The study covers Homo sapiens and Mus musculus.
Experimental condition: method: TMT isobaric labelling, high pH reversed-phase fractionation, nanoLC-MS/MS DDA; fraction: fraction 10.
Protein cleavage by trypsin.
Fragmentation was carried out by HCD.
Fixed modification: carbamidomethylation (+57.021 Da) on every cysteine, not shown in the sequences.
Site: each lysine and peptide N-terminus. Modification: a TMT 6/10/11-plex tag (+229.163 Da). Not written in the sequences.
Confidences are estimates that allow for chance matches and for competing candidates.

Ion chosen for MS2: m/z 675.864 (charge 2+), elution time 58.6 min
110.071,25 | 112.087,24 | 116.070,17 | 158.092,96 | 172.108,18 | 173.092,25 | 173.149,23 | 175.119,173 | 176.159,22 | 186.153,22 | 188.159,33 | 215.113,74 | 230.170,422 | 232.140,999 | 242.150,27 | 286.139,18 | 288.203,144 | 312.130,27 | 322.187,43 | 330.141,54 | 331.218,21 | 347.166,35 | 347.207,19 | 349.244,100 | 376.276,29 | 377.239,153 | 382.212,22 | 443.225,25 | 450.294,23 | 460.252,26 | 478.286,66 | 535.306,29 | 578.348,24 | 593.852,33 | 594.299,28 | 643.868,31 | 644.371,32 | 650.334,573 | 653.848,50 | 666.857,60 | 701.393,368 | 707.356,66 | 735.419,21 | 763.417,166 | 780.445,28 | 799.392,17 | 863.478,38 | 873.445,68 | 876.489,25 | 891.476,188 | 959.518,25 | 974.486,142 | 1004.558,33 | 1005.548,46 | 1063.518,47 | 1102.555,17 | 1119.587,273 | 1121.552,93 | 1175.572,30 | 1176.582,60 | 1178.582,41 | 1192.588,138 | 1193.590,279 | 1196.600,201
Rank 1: FTGDLQLDGR
Confidence: very high
Competing matches: none found
Theoretical neutral mass: 1349.7142 Da
Explained intensity: 71%
Taxon: Mus musculus
Identified fragments:
| m/z | ion |
|---|---|
| 112.087 | imm. R-NH3 |
| 158.092 | y1-NH3 |
| 175.119 | y1 |
| 215.113 | y2-NH3 |
| 230.170 | cleaved tag |
| 232.140 | y2 |
| 242.150 | internal LQ |
| 286.139 | internal GDL |
| 330.141 | y3-NH3 |
| 347.166 | y3 |
| 349.244 | a1 |
| 377.239 | b1 |
| 443.225 | y4-NH3 |
| 450.294 | a2 |
| 460.252 | y4 |
| 478.286 | b2 |
| 535.306 | b3 |
| 650.334 | b4 |
| 666.857 | precursor-H2O²⁺ |
| 701.393 | y6 |
| 735.419 | a5 |
| 763.417 | b5 |
| 799.392 | y7-NH3 |
| 863.478 | a6 |
| 873.445 | y8 |
| 891.476 | b6 |
| 974.486 | y9 |
| 1004.558 | b7 |
| 1102.555 | b8-NH3 |
| 1119.587 | b8 |